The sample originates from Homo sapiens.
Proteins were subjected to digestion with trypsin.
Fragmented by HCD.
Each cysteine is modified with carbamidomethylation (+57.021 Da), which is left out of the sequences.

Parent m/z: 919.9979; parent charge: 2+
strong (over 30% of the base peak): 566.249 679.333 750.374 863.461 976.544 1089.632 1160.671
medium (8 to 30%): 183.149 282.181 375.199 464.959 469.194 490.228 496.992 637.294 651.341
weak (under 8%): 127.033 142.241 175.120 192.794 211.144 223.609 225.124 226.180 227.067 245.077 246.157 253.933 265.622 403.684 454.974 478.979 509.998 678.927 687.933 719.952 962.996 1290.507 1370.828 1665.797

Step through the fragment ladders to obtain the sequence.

The 2+ precursor ion, m/z 919.9979, has neutral mass 1837.981 Da.

y-ion ladder, read starting at the C-terminus, from H2O plus a proton (19.018):
y1 175.120: +156.102 = R
y2 246.157: +71.037 = A
y3 375.199: +129.042 = E
y4 490.228: +115.029 = D
y5 637.294: +147.066 = F
y(n) 1160.671: +523.377 = a gap that this step does not resolve
How far from the last y ion to MH+? 678.32 = a gap that this step does not resolve

b series, reading in from the N-terminus, initial value a proton (1.007):
b(n) 225.124: +224.117 = a gap that this step does not resolve
b(n) 469.194: +244.070 = a gap (could be D + E, or M(+15.99) + P, in either order)
b(n) 566.249: +97.055 = P
b(n) 679.333: +113.084 = L/I
b(n) 750.374: +71.041 = A
b(n) 863.461: +113.087 = L/I
b(n) 976.544: +113.083 = L/I
b(n) 1089.632: +113.088 = L/I

Given the precursor mass, the b ion at 1089.632 and the y ion at 637.294 break bonds that are 113.07 apart: L/I

What the steps support is {224.117}{244.070}PLALLLLFDEAR; they leave the rest open. Read L as L or I.

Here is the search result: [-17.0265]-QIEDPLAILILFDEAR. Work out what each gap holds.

- [-17.0265]-QI: calculated 224.116, observed 224.117
- ED: calculated 244.070, observed 244.070
The peptide's calculated mass is 1837.983 Da.

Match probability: 99%
Peaks accounted for: y1+ at 175.120, internal-PL-CO at 183.149, internal-PL at 211.144, b2+ at 225.124, internal-ED-H2O at 227.067, internal-ED at 245.077, y2+ at 246.157, internal-PLA at 282.181, y3+ at 375.199, b4+ at 469.194, y4+ at 490.228, b5+ at 566.249, y5+ at 637.294, a6+ at 651.341, b6+ at 679.333, b7+ at 750.374, b8+ at 863.461, b9+ at 976.544, b10+ at 1089.632, y10+ at 1160.671, y12+ at 1370.828